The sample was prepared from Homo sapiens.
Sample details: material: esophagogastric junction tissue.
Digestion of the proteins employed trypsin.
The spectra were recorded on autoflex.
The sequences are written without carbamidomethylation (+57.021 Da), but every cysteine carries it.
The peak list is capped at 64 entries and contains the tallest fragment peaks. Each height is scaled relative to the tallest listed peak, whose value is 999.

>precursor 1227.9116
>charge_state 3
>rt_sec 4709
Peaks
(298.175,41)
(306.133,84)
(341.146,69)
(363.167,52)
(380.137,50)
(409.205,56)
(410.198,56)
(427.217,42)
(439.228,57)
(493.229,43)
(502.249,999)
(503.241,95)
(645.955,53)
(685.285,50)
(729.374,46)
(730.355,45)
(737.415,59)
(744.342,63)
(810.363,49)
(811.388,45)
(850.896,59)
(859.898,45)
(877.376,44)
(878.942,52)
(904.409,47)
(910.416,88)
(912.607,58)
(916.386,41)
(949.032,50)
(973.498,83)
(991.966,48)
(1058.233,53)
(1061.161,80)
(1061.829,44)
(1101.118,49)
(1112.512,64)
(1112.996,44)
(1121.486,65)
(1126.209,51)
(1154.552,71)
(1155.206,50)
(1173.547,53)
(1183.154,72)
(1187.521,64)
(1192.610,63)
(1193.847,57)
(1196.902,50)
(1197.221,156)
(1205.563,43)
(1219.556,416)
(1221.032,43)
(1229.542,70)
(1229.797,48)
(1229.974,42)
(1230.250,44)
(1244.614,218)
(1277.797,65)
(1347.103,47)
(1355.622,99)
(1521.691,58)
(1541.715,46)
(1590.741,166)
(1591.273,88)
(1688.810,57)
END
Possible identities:
- VEYTPYEEGLHSVDVTYDGSPVPSSPFQVPVTEG (prob. 0.90)
Modified residues: none
Theoretical neutral mass: 3680.7046 Da
Mass error: +2.3 ppm
Matched intensity: 48%
Bond coverage: 11 of 33
Organism: Homo sapiens
Cleavage: one end was not made by the enzyme
Stretches of unproven order: V1-T4, P5-D14, D18-S20, P21-V22, P23-S25, P26-F27, Q28-V29, P30-V31, T32-G34
Explained peaks: y3 at 306.133, y5 at 502.249, y7 at 729.374, y9 at 973.498, y12 at 1244.614, b4 at 493.229, b14^2+ at 810.363, b15^2+ at 859.898, b16^2+ at 910.416, b17^2+ at 991.966, b20^2+ at 1121.486, b22^2+ at 1219.556, b29^2+ at 1590.741, b31^2+ at 1688.810, b15-18^2+ at 850.896, internal-PVT at 298.175, internal-PVTE at 427.217